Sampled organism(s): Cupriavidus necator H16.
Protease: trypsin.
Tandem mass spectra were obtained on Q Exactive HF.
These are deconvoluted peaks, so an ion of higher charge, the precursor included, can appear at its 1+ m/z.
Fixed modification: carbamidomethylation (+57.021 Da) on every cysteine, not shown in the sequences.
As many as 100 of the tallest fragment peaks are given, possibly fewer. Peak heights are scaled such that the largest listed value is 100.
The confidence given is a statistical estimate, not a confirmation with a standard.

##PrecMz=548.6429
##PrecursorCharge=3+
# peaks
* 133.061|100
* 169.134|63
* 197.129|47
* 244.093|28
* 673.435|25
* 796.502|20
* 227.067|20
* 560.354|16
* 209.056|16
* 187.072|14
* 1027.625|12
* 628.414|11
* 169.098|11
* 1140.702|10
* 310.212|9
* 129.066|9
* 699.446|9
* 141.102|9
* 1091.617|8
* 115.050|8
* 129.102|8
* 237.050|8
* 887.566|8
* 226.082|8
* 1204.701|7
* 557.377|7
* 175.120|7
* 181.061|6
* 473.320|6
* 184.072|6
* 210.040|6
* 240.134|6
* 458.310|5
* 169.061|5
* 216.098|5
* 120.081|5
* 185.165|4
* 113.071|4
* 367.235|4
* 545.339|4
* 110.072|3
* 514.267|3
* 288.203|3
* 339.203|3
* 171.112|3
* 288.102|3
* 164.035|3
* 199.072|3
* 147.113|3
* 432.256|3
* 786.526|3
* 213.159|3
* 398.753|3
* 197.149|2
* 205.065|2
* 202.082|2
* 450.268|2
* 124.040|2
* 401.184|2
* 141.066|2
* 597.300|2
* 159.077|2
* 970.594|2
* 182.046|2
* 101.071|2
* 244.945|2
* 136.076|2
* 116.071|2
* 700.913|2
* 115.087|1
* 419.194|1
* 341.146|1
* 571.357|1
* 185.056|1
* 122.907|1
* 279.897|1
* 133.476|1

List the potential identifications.
- DQPVIGM[+15.9949]TILSGLRK: confident, 99%

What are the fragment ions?
| m/z | ion |
|---|---|
| 147.113 | y1 |
| 473.320 | y4 |
| 560.354 | y5 |
| 673.435 | y6 |
| 786.526 | y7 |
| 887.566 | y8 |
| 1091.617 | y10 |
| 1204.701 | y11 |
| 700.913 | y13^2 |
| 244.093 | b2 |
| 341.146 | b3 |
| 129.102 | y1-18 |
| 1027.625 | y10-64 |
| 226.082 | b2-18 |
| 227.067 | b2-17 |
| 216.098 | a2 |
| 310.212 | int PVI |
| 367.235 | int PVIG |
| 419.194 | int IGM[+15.9949]T |
| 514.267 | int PVIGM[+15.9949] |
| 101.071 | immonium Q |

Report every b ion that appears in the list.
b2 and b3.